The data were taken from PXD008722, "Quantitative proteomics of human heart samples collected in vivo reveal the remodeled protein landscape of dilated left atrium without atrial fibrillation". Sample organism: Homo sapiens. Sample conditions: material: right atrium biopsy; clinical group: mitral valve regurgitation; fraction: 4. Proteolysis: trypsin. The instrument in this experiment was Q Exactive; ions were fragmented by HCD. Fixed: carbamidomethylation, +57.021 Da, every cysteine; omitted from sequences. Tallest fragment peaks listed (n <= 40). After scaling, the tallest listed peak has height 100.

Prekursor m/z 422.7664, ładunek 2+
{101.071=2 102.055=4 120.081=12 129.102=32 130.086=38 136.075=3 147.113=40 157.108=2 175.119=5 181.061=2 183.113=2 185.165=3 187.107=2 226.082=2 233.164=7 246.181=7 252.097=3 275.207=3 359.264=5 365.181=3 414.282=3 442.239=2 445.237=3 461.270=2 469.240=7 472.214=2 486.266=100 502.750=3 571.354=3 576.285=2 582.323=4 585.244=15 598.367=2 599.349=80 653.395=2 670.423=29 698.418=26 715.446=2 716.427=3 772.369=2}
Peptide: RLTDLVK, 90%
Mods: none
Error: +0.5 ppm
Bonds covered: 3 of 6
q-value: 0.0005
Protein: Vacuolar protein sorting-associated protein 26A (VPS26A, O75436)
Order taken from the database: R1-D4
Labelled peaks: 129.102 = y1-H2O+ | 130.086 = y1-NH3+ | 147.113 = y1+ | 246.181 = y2+ | 359.264 = y3+ | 469.240 = b4-NH3+ | 486.266 = b4+ | 571.354 = a5+ | 582.323 = b5-NH3+ | 599.349 = b5+ | 670.423 = a6+ | 698.418 = b6+